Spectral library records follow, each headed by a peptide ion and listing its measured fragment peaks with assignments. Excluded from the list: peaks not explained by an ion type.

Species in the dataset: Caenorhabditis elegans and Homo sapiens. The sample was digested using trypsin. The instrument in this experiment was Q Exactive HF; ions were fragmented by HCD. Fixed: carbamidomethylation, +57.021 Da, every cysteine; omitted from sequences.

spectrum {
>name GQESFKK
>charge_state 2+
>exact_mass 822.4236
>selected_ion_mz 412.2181
peak_mz                RelativeIntensity %    label
====================================================================
60.045                 4                      imm. S
84.044                 20                     imm. E-H2O
84.081                 49                     imm. K-NH3
101.071                2                      imm. Q
101.107                4                      imm. K
102.055                19                     imm. E
120.080                15                     imm. F
129.102                100                    y1-H2O
130.086                25                     y1-NH3
147.112                38                     y1
158.092                5                      a2
169.060                41                     b2-NH3
186.087                45                     b2
257.197                5                      y2-H2O
275.208                14                     y2
298.103                3                      b3-NH3
375.193                5                      y6-NH3(2+)
422.272                5                      y3
509.307                9                      y4
620.338                4                      y5-H2O
638.351                8                      y5
}
P(correct): 0.99

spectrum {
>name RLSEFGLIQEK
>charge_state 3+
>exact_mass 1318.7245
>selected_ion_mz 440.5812
peak_mz                RelativeIntensity %    label
====================================================================
101.071                4                      imm. Q
102.055                7                      imm. E
112.087                2                      imm. R-NH3
120.080                100                    imm. F
129.102                10                     y1-H2O
130.086                7                      y1-NH3
143.118                11                     int GL-CO
147.113                11                     y1
171.113                3                      int GL
173.128                2                      int LS-CO
199.180                5                      int LI-CO
201.123                5                      int LS
227.174                2                      int LI
240.098                3                      int QE-H2O
242.148                6                      int IQ
242.195                2                      a2
258.108                4                      int QE
258.144                10                     y2-H2O
270.191                3                      b2
276.155                8                      y2
284.197                3                      int GLI
339.215                2                      b3-H2O
357.223                7                      b3
386.202                11                     y3-H2O
387.186                13                     y3-NH3
404.212                6                      y3
458.271                15                     a4
486.266                40                     b4
517.296                23                     y4
605.336                2                      a5
630.378                2                      y5
633.330                3                      b5
662.362                5                      a6
687.407                10                     y6
690.355                17                     b6
803.446                4                      b7
}
P(correct): 0.99

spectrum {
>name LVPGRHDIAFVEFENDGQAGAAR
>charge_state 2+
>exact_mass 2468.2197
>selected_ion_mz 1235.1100
peak_mz                RelativeIntensity %    label
====================================================================
175.119                19                     y1
311.181                6                      int PGR
523.337                10                     b5
630.329                100                    y7
775.416                49                     b7
842.368                6                      y9-NH3
859.405                11                     y9
1120.528               13                     y21-NH3(2+)
1129.031               7                      y21(2+)
1129.534               11                     y21(2+) iso1
1135.510               11                     y11
1226.113               22                     precursor-H2O(2+)
1226.595               46                     precursor-NH3(2+)
1264.538               7                      y12
1334.716               10                     b12
1510.712               7                      y14
1581.705               8                      y15
1694.791               26                     y16
1809.819               10                     y17
1839.895               46                     b16
}
P(correct): 0.99

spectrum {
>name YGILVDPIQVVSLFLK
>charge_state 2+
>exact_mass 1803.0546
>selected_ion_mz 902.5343
peak_mz                RelativeIntensity %    label
====================================================================
129.102                6                      y1-H2O
130.086                6                      y1-NH3
136.075                17                     imm. Y
147.112                12                     y1
185.164                14                     int LV-CO
199.180                7                      int IL-CO
213.160                6                      int LV
221.092                35                     b2
227.174                10                     int IL
228.134                6                      int QV
260.195                7                      y2
284.196                25                     int GIL
306.181                7                      a3
328.185                8                      int LVD
334.175                100                    b3
339.202                26                     int PIQ
383.266                8                      int GILV
407.263                11                     y3
419.264                15                     a4
438.268                17                     int PIQV
447.258                17                     b4
454.227                8                      int DPIQ
520.349                6                      y4
537.337                12                     int PIQVV
607.380                22                     y5
624.372                6                      int PIQVVS
706.448                13                     y6
805.509                9                      y7
871.497                9                      b8
1143.710               43                     y10
1258.736               33                     y11
1357.804               14                     y12
1358.803               15                     y12 iso1
}
P(correct): 0.99